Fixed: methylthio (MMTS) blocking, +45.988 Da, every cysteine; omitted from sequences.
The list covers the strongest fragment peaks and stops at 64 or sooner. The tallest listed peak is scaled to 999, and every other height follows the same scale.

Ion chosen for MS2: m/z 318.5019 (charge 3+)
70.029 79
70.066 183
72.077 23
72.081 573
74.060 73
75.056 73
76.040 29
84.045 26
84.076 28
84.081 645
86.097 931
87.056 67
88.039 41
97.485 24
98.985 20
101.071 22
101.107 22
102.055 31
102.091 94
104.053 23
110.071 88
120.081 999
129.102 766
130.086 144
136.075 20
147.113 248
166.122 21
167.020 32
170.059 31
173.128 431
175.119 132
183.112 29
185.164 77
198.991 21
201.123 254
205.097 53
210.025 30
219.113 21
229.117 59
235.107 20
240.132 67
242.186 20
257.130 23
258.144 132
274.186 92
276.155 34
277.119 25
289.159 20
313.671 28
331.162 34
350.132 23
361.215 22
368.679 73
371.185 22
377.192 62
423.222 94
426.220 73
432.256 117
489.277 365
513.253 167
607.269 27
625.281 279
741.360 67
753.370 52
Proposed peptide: SLKSDFEK
Estimated confidence: very high
Elemental formula: C42H68N10O15 | Calculated mass: 952.4866 Da | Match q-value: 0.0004 | Protein: V-type proton ATPase subunit C (VMA5, P31412)
Fragment annotation: 74.06 y1(2+); 84.05 immonium E-18; 84.08 immonium K-17; 86.10 immonium L/I; 88.04 immonium D; 101.11 immonium K; 102.06 immonium E; 120.08 immonium F; 129.10 y1-18; 130.09 y1-17; 147.11 y1; 173.13 a2; 183.11 b2-18; 201.12 b2; 242.19 int LK; 258.14 y2-18; 276.16 y2; 277.12 int FE; 331.16 b6-17(2+); 350.13 int SDF; 368.68 y6-17(2+); 377.19 y6(2+); 423.22 y3; 607.27 y5-18; 625.28 y5; 753.37 y6

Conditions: The sample is from Saccharomyces cerevisiae. Recorded for this sample: material: whole cell lysate, affinity pulldown eluate; medium: YPD; time: mid-exponential phase. Digestion enzyme: trypsin. Instrument | Q Exactive.